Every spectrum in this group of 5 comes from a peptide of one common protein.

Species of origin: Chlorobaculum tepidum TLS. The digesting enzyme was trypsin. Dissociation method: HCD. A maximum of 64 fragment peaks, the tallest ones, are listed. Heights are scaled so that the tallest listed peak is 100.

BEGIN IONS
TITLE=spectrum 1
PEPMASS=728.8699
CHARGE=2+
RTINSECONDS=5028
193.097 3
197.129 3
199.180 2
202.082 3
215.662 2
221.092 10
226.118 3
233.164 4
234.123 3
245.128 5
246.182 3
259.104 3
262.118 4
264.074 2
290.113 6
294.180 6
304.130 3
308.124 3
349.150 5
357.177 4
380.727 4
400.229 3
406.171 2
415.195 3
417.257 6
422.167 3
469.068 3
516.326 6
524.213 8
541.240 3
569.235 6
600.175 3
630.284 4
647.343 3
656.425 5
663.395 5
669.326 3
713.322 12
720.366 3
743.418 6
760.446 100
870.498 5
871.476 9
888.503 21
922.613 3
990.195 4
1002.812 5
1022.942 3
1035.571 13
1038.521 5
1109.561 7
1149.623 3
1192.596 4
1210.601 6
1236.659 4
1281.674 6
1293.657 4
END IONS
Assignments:
* 417.26 = y3
* 516.33 = y4
* 663.40 = y5
* 760.45 = y6
* 380.73 = y6++
* 888.50 = y7
* 1035.57 = y8
* 1149.62 = y9
* 1236.66 = y10
* 1293.66 = y11
* 647.34 = y11++
* 221.09 = b2
* 308.12 = b3
* 422.17 = b4
* 569.24 = b5
* 400.23 = y3-NH3
* 743.42 = y6-NH3
* 871.48 = y7-NH3
* 290.11 = b3-H2O
* 193.10 = a2
* 541.24 = a5
* 720.37 = parent-NH3++
* 202.08 = int SN
* 226.12 = int QP
* 234.12 = int NF-CO
* 245.13 = int PF
* 259.10 = int GSN
* 262.12 = int NF
* 349.15 = int SNF
* 406.17 = int GSNF
Hits: {"YGSNFQPFVNKR": "99%"}

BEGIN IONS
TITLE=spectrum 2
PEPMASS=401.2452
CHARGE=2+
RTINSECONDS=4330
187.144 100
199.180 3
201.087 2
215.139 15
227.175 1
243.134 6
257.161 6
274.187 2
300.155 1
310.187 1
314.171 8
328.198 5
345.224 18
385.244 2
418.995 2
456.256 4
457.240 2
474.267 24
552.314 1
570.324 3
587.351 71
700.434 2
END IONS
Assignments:
* 274.19 = y2
* 345.22 = y3
* 474.27 = y4
* 587.35 = y5
* 700.43 = y6
* 215.14 = b2
* 257.16 = y2-NH3
* 328.20 = y3-NH3
* 456.26 = y4-H2O
* 457.24 = y4-NH3
* 570.32 = y5-NH3
* 187.14 = a2
* 199.18 = int II-CO
* 201.09 = int EA
* 227.18 = int II
* 243.13 = int IE
* 300.16 = int EAV
* 314.17 = int IEA
Hits: {"TIIEAVR": "99%"}

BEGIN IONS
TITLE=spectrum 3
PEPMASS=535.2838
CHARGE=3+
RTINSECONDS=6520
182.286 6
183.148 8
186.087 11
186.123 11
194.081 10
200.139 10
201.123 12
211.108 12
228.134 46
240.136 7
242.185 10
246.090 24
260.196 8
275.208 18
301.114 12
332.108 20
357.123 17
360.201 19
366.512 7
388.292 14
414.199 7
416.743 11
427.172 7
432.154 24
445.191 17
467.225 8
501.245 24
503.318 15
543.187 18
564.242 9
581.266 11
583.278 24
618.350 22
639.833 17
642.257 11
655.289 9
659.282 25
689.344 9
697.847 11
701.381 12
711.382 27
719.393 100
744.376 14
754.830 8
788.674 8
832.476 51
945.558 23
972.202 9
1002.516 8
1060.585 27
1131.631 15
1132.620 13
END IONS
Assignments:
* 275.21 = y2
* 388.29 = y3
* 503.32 = y4
* 618.35 = y5
* 719.39 = y6
* 360.20 = y6++
* 832.48 = y7
* 416.74 = y7++
* 945.56 = y8
* 1060.59 = y9
* 1131.63 = y10
* 228.13 = b2
* 659.28 = b6
* 701.38 = y6-H2O
* 744.38 = y13-NH3++
* 211.11 = b2-NH3
* 642.26 = b6-NH3
* 200.14 = a2
* 186.09 = int NA
* 242.19 = int LK
* 246.09 = int MN
* 301.11 = int NAD
* 332.11 = int TDD
* 414.20 = int NADL
* 432.15 = int MNAD
* 445.19 = int LTDD
Hits: {"VQMNADLLTDDLKK": "99%"}

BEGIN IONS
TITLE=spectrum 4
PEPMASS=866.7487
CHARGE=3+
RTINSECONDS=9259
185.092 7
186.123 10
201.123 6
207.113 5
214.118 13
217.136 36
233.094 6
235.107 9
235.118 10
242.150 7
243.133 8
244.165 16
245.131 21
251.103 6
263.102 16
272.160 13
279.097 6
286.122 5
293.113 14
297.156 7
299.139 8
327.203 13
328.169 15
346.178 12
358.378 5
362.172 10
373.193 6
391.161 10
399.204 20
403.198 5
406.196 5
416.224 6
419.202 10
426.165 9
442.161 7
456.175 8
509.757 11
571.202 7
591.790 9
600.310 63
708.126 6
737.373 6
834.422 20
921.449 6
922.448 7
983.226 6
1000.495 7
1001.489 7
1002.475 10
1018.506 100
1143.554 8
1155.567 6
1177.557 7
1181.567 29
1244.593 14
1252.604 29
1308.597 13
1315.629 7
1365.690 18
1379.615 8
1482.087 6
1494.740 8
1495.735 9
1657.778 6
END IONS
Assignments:
* 416.22 = y4
* 600.31 = y6
* 737.37 = y7
* 834.42 = y8
* 921.45 = y9
* 1018.51 = y10
* 509.76 = y10++
* 1181.57 = y11
* 1252.60 = y12
* 1365.69 = y13
* 1494.74 = y14
* 1177.56 = y21++
* 245.13 = b2
* 346.18 = b3
* 1000.50 = y10-H2O
* 1001.49 = y10-NH3
* 328.17 = b3-H2O
* 399.20 = b4-H2O
* 217.14 = a2
* 185.09 = int PS
* 207.11 = int AY-CO
* 233.09 = int MT
* 235.11 = int AY
* 235.12 = int PH
* 243.13 = int EL
* 251.10 = int DY-CO
* 263.10 = int FD
* 272.16 = int TAV
* 279.10 = int DY
* 293.11 = int YE
* 362.17 = int VFD
* 403.20 = int MTAV
* 406.20 = int YEL
* 419.20 = int PSPH
* 426.17 = int FDY
* 442.16 = int DYY
* 456.18 = int YYE
* 571.20 = int DYYE
* 922.45 = y9 isotope
* 1495.74 = y14 isotope
Hits: {"LMTAVFDYYELAYPSPHPSPSGR": "99%"}

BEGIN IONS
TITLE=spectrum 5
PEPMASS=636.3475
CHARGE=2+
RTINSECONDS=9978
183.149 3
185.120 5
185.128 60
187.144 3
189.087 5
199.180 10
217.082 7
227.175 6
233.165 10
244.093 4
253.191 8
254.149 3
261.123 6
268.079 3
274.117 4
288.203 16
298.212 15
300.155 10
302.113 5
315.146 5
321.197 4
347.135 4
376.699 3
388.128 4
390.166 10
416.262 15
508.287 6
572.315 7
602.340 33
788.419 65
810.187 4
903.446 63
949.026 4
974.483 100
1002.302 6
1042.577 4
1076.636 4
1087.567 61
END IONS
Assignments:
* 288.20 = y2
* 416.26 = y3
* 602.34 = y4
* 788.42 = y5
* 903.45 = y6
* 974.48 = y7
* 1087.57 = y8
* 185.13 = b2
* 298.21 = b3
* 199.18 = int LL-CO
* 227.18 = int LL
* 274.12 = int DW-CO
* 300.16 = int LAD
* 302.11 = int DW
* 315.15 = int WQ
Hits: {"ALLADWWQLR": "99%"}

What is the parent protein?
site-specific DNA-methyltransferase (adenine-specific) (CT1729, Q8KBQ5).

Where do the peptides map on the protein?
TIIEAVR (86-92), YGSNFQPFVNKR (177-188), LMTAVFDYYELAYPSPHPSPSGR (463-485), ALLADWWQLR (613-622), VQMNADLLTDDLKK (974-987).

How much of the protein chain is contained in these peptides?
66 of the 1122 residues, or 6%.